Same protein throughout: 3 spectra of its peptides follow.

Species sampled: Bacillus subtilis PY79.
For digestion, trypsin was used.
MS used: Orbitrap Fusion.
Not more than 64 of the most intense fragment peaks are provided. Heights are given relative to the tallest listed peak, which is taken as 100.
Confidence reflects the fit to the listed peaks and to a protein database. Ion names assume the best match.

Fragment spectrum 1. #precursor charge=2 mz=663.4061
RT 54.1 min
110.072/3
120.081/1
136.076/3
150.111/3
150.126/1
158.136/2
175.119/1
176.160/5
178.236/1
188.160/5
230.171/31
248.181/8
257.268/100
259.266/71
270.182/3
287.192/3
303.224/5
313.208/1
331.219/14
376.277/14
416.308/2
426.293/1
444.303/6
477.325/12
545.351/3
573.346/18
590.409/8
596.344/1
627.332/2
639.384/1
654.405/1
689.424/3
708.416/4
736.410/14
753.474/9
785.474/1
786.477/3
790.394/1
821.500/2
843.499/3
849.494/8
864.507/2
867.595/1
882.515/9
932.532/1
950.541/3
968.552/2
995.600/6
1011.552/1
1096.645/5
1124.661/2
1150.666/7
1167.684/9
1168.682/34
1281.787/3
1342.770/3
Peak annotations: immonium Y = 136.076, cleaved tag = 230.171, a1 = 303.224, b1 = 331.219, y1 = 376.277, a2 = 416.308, b2-H2O = 426.293, b2 = 444.303, y2 = 477.325, a3 = 545.351, b3 = 573.346, y3 = 590.409, parent-H2O 2+ = 654.405, a4 = 708.416, b4 = 736.410, y4 = 753.474, a5 = 821.500, b5 = 849.494, y5-H2O = 864.507, y5 = 882.515, b6-H2O = 932.532, b6 = 950.541, y6 = 995.600
Rank 1: [TMT6plex]-TIEYLTK[TMT6plex]
Chance of being right: 0.99

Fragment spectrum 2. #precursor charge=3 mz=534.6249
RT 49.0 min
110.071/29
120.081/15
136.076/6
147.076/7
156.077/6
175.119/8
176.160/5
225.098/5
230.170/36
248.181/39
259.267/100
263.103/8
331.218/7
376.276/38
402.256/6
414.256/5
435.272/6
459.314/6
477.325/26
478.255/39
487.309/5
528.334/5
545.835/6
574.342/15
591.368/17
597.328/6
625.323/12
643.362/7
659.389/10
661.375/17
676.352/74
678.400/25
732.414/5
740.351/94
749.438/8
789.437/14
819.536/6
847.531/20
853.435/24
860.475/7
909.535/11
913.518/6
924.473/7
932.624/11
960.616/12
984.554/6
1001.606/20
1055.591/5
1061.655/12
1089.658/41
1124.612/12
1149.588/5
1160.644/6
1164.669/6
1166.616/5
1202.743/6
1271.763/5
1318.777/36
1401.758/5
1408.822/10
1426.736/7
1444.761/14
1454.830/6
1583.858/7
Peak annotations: immonium F = 120.081, cleaved tag = 230.170, b1 = 331.218, y1 = 376.276, b2-CH4SO = 414.256, y2-H2O = 459.314, y2 = 477.325, b2 = 478.255, y3-NH3 = 574.342, y3 = 591.368, a3 = 597.328, b3 = 625.323, y4-NH3 = 661.375, b4-CH4SO = 676.352, y4 = 678.400, y5-NH3 = 732.414, b4 = 740.351, y5 = 749.438, b5-CH4SO = 789.437, b5 = 853.435, b6-CH4SO = 860.475, b6 = 924.473, y8 = 1124.612
Rank 1: [TMT6plex]-TM[Oxidation]FDLASNTK[TMT6plex]
Chance of being right: 0.99

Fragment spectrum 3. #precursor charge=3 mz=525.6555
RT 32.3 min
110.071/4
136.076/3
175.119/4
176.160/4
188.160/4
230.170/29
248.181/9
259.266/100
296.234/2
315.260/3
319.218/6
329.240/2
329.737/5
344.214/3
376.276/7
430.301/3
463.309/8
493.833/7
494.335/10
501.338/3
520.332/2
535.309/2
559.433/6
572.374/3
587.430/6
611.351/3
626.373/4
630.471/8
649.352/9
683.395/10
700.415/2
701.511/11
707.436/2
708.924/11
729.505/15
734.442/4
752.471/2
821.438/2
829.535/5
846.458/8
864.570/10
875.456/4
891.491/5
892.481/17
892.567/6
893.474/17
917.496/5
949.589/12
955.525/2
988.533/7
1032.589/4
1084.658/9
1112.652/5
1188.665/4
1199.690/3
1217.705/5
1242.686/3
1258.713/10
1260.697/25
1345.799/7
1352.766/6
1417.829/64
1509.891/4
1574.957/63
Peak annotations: immonium Y = 136.076, cleaved tag = 230.170, b2 2+ = 329.737, y1 = 376.276, y2 = 463.309, a1 = 559.433, b1 = 587.430, y3 = 626.373, a2 = 630.471, y4 = 683.395, a3 = 701.511, b3 = 729.505, y5 = 846.458, a4 = 864.570, b4 = 892.567, y6 = 917.496, b5 = 949.589, y7 = 988.533, a6 = 1084.658, b6 = 1112.652, b7 = 1199.690, parent = 1574.957
Rank 1: [TMT6plex]-K[TMT6plex]AAYGYSK[TMT6plex]
Chance of being right: 0.99

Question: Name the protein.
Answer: N-acetylmuramyl-L-alanine amidase (amiE, O05213).

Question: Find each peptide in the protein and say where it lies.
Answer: KAAYGYSK (80-87), TMFDLASNTK (105-114), TIEYLTK (193-199).

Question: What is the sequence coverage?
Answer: 25 out of 441 residues (6%).